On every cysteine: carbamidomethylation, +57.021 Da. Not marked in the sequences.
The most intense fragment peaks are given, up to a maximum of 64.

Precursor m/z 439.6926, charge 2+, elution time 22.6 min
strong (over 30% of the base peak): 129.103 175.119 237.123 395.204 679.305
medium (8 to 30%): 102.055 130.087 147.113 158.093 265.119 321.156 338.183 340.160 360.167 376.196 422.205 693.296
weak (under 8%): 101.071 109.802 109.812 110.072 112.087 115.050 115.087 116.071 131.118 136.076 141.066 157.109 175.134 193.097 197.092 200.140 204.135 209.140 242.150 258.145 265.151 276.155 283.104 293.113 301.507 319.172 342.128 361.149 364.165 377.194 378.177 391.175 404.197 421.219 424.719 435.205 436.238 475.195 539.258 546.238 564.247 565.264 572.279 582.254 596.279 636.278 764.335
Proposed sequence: GGAD[Dehydrated]GYGSGR
Estimated probability: 90%
Also possible: none
PTMs: dehydration on D4
Matched intensity: 30%
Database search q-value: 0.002
Order taken from the database: S8-G9
Assigned peaks:
| m/z | ion |
|---|---|
| 112.087 | immonium R-NH3 |
| 115.050 | b2 |
| 136.076 | immonium Y |
| 157.109 | y1-H2O |
| 158.093 | a3 |
| 175.119 | y1 |
| 283.104 | b4 |
| 319.172 | y3 |
| 376.196 | y4 |
| 539.258 | y5 |
| 596.279 | y6 |
| 693.296 | y7 |
| 764.335 | y8 |

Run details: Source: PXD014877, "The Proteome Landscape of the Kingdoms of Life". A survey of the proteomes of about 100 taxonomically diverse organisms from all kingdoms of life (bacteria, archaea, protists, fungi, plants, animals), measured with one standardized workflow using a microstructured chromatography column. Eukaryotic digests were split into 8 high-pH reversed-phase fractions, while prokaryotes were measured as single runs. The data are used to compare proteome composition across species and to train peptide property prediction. Recorded for this sample: organism: Gallus gallus; fraction: high-pH fraction 7. Digestion was done with trypsin. The instrument was Q Exactive, and the fragmentation method was HCD.